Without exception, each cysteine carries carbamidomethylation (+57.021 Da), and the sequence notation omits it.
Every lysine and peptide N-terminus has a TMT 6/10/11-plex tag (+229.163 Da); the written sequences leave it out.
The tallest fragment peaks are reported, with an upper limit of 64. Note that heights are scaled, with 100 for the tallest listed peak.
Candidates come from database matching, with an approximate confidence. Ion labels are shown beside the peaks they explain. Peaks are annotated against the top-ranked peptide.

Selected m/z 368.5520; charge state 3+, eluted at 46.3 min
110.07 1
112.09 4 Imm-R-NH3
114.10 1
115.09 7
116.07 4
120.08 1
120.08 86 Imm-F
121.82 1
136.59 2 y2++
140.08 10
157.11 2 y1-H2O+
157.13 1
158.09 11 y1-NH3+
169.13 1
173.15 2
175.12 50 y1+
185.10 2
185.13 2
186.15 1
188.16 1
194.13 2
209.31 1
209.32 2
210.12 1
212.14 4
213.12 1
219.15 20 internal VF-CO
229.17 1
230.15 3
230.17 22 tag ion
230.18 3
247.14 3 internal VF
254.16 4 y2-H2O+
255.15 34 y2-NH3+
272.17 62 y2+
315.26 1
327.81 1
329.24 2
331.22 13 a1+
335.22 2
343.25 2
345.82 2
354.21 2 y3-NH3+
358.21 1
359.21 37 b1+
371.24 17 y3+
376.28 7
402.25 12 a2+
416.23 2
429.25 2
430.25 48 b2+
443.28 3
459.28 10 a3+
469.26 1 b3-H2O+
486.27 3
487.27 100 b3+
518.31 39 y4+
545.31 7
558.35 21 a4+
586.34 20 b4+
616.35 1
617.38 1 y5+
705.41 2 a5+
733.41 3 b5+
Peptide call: EAGVFVPR, high
Modified residues: only the fixed ones
Precursor error: +0.3 ppm
Bond coverage: 7 of 7
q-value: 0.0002
Order not fixed by the main ion series: none

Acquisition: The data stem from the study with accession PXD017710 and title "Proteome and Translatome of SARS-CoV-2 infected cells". Species sampled: Homo sapiens. The sample: run type: fraction series; material: cells; fraction: 4. Digestion enzyme: trypsin. Instrument: Q Exactive HF, HCD.